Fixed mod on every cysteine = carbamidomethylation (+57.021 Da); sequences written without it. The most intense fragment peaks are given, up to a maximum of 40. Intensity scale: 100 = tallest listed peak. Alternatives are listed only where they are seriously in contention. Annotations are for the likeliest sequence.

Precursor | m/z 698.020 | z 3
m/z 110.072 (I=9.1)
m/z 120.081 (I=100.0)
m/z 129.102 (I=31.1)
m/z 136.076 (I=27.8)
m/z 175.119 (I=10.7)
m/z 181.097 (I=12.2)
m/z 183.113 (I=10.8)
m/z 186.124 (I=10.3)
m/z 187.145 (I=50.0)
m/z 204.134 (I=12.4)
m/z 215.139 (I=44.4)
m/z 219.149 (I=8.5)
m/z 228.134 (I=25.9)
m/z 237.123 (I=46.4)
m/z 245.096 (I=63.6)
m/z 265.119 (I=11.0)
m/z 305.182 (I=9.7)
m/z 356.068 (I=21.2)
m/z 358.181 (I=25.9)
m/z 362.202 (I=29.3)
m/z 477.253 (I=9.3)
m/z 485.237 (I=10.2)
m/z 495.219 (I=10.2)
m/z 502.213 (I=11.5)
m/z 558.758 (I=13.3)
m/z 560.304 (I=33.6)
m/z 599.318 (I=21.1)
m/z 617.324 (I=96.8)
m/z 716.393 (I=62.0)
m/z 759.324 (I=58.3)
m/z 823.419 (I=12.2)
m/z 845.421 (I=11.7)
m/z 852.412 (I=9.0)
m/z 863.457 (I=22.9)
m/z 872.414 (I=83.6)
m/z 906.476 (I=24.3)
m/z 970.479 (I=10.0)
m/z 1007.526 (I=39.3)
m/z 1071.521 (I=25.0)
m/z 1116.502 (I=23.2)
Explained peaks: 204.134 -> y_2 +GK, 305.182 -> y_3 +T, 362.202 -> y_4 +G, 560.304 -> y_6 +PT, 617.324 -> y_7 +G, 716.393 -> y_8 +V, 863.457 -> y_9 +F, 265.119 -> b_2 +TY, 759.324 -> b_6, 872.414 -> b_7 +I, 485.237 -> b_8++ +P, 1116.502 -> b_9 +M[Oxidation], 558.758 -> b_9++, 129.102 -> y_1-H2O, 186.124 -> y_2-H2O, 599.318 -> y_7-H2O, 237.123 -> a_2, 245.096 -> int PM[Oxidation], 358.181 -> int IPM[Oxidation], 495.219 -> int LDHE, 110.072 -> H immonium, 120.081 -> F immonium, 136.076 -> Y immonium
Call: TYLDHEIPM[Oxidation]LFVGPTGTGK
P(correct): 0.99
Alternatives: nothing close
Molecular formula: C95H146N22O29S | Calculated monoisotopic mass: 2091.0347 Da | Intensity explained: 71% | Protein match: Dynein axonemal heavy chain 3 (DNAH3, Q8TD57) | Protein positions: 2062-2080 | Taxon: Homo sapiens | Residues whose order the peaks leave open: T1-Y2, L3-E6, P14-T15, G18-K19

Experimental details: Material from Homo sapiens was analysed. Protease used: trypsin. Fragmentation was carried out by HCD.